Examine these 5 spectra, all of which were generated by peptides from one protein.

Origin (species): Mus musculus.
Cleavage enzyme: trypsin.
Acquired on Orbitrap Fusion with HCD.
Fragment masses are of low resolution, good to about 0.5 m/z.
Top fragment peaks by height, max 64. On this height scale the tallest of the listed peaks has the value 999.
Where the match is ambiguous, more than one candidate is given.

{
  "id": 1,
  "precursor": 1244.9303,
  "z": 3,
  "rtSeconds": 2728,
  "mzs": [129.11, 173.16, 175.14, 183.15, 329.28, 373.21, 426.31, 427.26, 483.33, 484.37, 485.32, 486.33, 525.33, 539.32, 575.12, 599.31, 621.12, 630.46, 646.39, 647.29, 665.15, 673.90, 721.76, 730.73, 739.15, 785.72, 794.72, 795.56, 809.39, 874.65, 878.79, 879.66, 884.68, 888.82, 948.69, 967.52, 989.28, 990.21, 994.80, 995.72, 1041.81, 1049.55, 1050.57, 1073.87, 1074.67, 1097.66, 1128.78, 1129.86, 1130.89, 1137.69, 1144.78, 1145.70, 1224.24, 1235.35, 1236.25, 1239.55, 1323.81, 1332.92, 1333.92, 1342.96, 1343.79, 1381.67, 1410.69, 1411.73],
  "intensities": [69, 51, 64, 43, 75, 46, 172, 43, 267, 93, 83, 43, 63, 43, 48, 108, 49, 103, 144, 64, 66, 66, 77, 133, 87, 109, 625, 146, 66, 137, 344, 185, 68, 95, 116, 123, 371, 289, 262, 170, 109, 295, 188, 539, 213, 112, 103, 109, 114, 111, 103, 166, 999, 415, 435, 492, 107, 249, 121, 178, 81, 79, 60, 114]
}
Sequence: VTFHNKGQHPLSIQPM[+15.9949]GVSFTAENEGTYYGPPGR, secure, 99%
Explained peaks: 175.14 y1 | 329.28 y3 | 426.31 y4 | 483.33 y5 | 646.39 y6 | 809.39 y7 | 967.52 y9 | 1410.69 y13 | 1073.87 y20(2+) | 1137.69 y21(2+) | 1342.96 y25(2+) | 599.31 b5 | 1049.55 b9 | 525.33 b9(2+) | 673.90 b12(2+) | 730.73 b13(2+) | 794.72 b14(2+) | 994.80 b18(2+) | 183.15 b2-H2O | 173.16 a2 | 630.46 b11(2+) or b17(3+) | 427.26 y4 M+1 | 484.37 y5 M+1 | 647.29 y6 M+1 | 1050.57 b9 M+1

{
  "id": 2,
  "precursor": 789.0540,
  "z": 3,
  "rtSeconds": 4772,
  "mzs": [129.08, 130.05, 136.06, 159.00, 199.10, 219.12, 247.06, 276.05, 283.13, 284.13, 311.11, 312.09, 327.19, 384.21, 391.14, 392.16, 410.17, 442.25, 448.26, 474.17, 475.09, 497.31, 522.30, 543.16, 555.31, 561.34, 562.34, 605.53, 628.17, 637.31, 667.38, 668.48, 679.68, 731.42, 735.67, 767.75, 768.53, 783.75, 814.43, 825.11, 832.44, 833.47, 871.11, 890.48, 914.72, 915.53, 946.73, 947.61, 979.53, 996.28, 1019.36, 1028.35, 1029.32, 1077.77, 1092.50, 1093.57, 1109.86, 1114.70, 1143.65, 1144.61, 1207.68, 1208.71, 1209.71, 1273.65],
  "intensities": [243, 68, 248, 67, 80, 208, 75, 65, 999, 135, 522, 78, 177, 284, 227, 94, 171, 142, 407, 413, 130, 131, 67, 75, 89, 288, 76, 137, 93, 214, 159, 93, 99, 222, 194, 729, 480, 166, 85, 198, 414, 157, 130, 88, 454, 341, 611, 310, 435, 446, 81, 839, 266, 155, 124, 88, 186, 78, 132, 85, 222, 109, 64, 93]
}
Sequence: M[+15.9949]YYSGVDPTKDIFTGLIGPM[+15.9949]K, secure, 99%
Explained peaks: 391.14 y3 | 448.26 y4 | 561.34 y5 | 731.42 y7 | 832.44 y8 | 979.53 y9 | 1092.50 y10 | 1207.68 y11 | 825.11 y15(2+) | 946.73 y18(2+) | 1028.35 y19(2+) | 311.11 b2 | 474.17 b3 | 1273.65 b11 | 637.31 b11(2+) | 129.08 y1-H2O | 276.05 y2-H2O | 814.43 y8-H2O | 543.16 b4-H2O | 283.13 a2 | 767.75 y14(2+) or b13(2+) | 1109.86 y20(2+) or b20(2+) | 136.06 imm Y | 475.09 b3 M+1 | 562.34 y5 M+1 | 833.47 y8 M+1 | 1093.57 y10 M+1 | 1208.71 y11 M+1

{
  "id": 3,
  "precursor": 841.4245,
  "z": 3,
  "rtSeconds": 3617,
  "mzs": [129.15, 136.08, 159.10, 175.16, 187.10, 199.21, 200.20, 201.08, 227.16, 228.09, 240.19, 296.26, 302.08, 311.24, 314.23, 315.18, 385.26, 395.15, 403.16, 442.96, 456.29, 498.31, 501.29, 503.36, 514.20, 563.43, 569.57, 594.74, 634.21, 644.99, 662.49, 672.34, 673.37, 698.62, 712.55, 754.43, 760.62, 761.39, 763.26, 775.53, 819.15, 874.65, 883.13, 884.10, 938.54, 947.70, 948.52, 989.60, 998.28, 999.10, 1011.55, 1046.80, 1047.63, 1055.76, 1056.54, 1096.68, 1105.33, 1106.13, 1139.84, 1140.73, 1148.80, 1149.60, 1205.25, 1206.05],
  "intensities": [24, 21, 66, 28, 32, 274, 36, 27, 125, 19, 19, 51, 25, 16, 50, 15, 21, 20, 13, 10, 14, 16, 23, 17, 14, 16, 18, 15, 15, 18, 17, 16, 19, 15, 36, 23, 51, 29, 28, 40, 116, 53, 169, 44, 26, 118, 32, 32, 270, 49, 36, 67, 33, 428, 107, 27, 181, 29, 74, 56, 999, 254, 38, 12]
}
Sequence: LISVDTEQSNFYLQNGPDRIGR, secure, 99%
Explained peaks: 175.16 y1 | 501.29 y4 | 775.53 y13(2+) | 819.15 y14(2+) | 883.13 y15(2+) | 947.70 y16(2+) | 998.28 y17(2+) | 1055.76 y18(2+) | 1105.33 y19(2+) | 1148.80 y20(2+) | 1205.25 y21(2+) | 227.16 b2 | 314.23 b3 | 1011.55 b18(2+) | 938.54 y16-H2O(2+) | 296.26 b3-H2O | 199.21 a2 | 136.08 imm Y

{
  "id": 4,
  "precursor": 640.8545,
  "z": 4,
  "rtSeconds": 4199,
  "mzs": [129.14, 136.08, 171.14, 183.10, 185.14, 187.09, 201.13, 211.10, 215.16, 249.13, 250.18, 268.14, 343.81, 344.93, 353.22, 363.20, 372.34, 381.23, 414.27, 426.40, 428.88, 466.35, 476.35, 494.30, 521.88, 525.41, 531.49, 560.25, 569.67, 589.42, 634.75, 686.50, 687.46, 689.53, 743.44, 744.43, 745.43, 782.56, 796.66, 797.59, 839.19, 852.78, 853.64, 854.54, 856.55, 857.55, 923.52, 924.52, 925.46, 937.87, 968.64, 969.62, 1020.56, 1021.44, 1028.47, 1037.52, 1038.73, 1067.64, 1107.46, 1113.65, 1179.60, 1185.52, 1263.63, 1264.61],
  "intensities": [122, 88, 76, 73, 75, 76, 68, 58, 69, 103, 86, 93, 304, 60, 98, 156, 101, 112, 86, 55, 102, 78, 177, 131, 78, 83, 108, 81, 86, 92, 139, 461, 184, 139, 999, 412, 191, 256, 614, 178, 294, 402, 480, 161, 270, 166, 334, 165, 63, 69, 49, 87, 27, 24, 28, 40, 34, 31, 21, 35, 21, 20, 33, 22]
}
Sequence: IYHSHVDAPKDIASGLIGPLILCK, secure, 99%
Explained peaks: 250.18 y2 | 363.20 y3 | 476.35 y4 | 589.42 y5 | 686.50 y6 | 343.81 y6(2+) | 743.44 y7 | 372.34 y7(2+) | 856.55 y8 | 428.88 y8(2+) | 969.62 y9 | 1113.65 y11 | 414.27 b3 | 923.52 b8 | 1020.56 b9 | 1263.63 b11 | 796.66 b15(2+) | 531.49 b15(3+) | 852.78 b16(2+) | 129.14 y1-H2O | 249.13 a2 | 136.08 imm Y | 687.46 y6 M+1 | 744.43 y7 M+1 | 857.55 y8 M+1 | 924.52 b8 M+1 | 1264.61 b11 M+1

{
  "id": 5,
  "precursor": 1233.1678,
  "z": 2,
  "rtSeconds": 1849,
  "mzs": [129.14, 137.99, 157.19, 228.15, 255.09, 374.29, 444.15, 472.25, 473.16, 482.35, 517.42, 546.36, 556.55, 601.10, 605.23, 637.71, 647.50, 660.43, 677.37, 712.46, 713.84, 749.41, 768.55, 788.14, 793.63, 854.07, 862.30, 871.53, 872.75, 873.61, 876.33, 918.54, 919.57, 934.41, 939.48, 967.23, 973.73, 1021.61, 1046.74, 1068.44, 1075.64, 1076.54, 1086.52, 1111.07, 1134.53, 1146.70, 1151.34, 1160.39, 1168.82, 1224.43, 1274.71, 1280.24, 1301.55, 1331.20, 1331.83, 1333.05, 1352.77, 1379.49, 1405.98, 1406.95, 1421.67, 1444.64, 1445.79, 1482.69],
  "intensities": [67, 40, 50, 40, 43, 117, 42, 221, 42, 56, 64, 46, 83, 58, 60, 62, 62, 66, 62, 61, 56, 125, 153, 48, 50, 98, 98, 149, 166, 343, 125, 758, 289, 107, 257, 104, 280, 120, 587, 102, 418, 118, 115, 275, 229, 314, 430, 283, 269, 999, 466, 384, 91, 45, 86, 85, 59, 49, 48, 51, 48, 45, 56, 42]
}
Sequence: RAEDEHLGILGPPIHANVGDKVK, secure, 99%
Explained peaks: 374.29 y3 | 546.36 y5 | 1274.71 y12 | 1331.83 y13 | 472.25 b4 | 1021.61 b9 | 1134.53 b10 | 854.07 b16(2+) | 1046.74 b20(2+) | 1160.39 b22(2+) | 444.15 a4 | 1224.43 prec-H2O(2+) | 473.16 b4 M+1

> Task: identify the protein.
Ceruloplasmin (Cp, Q61147).

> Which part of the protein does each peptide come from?
LISVDTEQSNFYLQNGPDRIGR (44-65), IYHSHVDAPKDIASGLIGPLILCK (177-200), VTFHNKGQHPLSIQPMGVSFTAENEGTYYGPPGR (462-495), MYYSGVDPTKDIFTGLIGPMK (533-553), RAEDEHLGILGPPIHANVGDKVK (794-816).

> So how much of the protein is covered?
They account for 124 of the protein's 1061 residues (12%).